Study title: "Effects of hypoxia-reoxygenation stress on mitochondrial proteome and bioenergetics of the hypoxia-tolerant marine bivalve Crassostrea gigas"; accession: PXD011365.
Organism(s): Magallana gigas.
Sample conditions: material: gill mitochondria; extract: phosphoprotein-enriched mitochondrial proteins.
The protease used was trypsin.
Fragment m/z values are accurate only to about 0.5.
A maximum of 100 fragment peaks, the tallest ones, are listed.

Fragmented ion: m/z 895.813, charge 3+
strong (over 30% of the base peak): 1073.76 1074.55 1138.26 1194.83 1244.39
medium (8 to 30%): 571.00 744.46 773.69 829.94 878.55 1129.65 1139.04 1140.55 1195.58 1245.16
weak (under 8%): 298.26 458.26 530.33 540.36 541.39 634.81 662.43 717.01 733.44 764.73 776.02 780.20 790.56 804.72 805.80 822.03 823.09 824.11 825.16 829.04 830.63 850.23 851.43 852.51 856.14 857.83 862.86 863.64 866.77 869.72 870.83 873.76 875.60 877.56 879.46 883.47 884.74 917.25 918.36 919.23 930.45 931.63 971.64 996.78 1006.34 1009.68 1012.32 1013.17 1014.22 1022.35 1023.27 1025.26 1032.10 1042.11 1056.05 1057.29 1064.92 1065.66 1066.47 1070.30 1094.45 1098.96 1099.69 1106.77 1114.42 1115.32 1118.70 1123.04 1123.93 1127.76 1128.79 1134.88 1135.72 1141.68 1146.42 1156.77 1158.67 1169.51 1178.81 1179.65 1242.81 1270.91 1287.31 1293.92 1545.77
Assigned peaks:
- 530.33: y6
- 744.46: y8
- 930.45: y9
- 1140.55: y11
- 571.00: y11^2+
- 634.81: y12^2+
- 1073.76: y19^2+
- 1138.26: y20^2+
- 1194.83: y21^2+
- 1244.39: y22^2+
- 829.94: y22^3+
- 298.26: b3
- 540.36: b5
- 1545.77: b13
- 773.69: b13^2+
- 878.55: b15^2+
- 931.63: y9 isotope
- 1141.68: y11 isotope
Top hit: VVVIEPSETHYYQPLWTLVGGGIK
Match probability: 99%
Mods: none
Chemical formula: C127H193N29O35
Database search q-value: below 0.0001
Species: Magallana gigas
Measured neutral mass: 2684.417 Da
Order taken from the database: P6-Y12, P14-L15, T17-L18, V19-K24